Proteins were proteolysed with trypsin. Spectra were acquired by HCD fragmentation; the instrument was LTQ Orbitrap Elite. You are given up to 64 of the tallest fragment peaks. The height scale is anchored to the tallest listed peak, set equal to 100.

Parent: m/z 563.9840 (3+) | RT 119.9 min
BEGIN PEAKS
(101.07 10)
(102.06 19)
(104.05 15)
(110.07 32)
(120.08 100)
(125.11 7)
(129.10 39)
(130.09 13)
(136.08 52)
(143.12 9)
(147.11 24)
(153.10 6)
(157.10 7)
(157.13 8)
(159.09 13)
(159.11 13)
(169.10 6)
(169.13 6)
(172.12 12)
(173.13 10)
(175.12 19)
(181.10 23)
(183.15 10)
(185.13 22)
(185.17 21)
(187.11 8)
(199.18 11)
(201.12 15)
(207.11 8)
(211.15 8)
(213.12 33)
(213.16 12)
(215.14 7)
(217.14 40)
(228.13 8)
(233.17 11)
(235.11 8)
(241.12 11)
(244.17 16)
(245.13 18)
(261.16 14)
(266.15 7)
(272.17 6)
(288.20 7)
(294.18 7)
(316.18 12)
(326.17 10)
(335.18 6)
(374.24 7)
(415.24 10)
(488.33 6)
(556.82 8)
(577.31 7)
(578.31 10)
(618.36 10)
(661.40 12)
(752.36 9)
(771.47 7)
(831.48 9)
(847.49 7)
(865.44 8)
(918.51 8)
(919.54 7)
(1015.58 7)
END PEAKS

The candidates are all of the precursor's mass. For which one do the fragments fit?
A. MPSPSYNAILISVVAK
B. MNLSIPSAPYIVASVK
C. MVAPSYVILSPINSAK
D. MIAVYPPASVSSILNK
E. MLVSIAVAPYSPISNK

D fits best.

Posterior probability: 0.99
Explained peaks:
  147.11 y1 +K
  261.16 y2 +N
  374.24 y3 +L
  244.17 y4++ +I
  661.40 y6 +SS
  847.49 y8 +SV
  1015.58 y10 +PA
  556.82 y11++ +P
  245.13 b2 +MI
  316.18 b3 +A
  415.24 b4 +V
  578.31 b5 +Y
  129.10 y1-H2O
  130.09 y1-NH3
  217.14 a2
  266.15 int(PPA)
  104.05 imm M
  136.08 imm Y